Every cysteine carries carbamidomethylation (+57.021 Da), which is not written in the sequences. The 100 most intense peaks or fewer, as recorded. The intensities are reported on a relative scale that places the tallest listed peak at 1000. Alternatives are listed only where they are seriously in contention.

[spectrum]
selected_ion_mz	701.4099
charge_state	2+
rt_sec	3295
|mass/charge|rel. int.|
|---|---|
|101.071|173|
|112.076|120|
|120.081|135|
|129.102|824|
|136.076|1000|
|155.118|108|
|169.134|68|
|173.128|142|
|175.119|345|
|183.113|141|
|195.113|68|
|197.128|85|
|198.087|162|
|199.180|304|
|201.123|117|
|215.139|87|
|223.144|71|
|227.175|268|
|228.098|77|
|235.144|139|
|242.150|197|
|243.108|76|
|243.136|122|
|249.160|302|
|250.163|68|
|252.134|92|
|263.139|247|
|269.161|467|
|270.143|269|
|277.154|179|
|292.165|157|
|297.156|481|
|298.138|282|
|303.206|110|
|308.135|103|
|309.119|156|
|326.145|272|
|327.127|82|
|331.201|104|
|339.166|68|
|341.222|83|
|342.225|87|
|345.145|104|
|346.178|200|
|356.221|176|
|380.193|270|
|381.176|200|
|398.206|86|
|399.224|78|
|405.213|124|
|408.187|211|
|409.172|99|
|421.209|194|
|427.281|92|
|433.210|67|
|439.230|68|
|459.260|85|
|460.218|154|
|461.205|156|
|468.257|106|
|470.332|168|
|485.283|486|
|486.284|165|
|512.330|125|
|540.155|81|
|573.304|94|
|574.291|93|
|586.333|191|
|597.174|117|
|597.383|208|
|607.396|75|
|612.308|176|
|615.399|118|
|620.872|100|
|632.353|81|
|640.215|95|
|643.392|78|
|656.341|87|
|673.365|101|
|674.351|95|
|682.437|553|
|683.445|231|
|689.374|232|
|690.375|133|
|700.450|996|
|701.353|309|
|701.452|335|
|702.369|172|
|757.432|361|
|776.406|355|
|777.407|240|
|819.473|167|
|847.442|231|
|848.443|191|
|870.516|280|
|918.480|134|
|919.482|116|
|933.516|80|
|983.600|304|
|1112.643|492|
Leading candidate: ILEINPDHPIIK, 0.90
PTMs: none
Formula: C65H108N16O18
Calculated monoisotopic mass: 1400.8028 Da
Mass error: +1.8 ppm
Matched intensity: 11%
Backbone bonds with an ion: 6 of 11
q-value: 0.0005
Observed mass: 1400.805 Da
Ion assignments: y1-H2O = 129.102; a2 = 199.180; b2 = 227.175; b3 = 356.221; y4 = 470.332; y5 = 607.396; y7 = 819.473; y8 = 933.516

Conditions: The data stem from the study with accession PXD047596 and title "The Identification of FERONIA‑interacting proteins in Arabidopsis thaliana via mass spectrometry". Organism of origin: Arabidopsis thaliana. Proteins were proteolysed with trypsin. Recorded with HCD fragmentation (instrument: Q Exactive HF-X).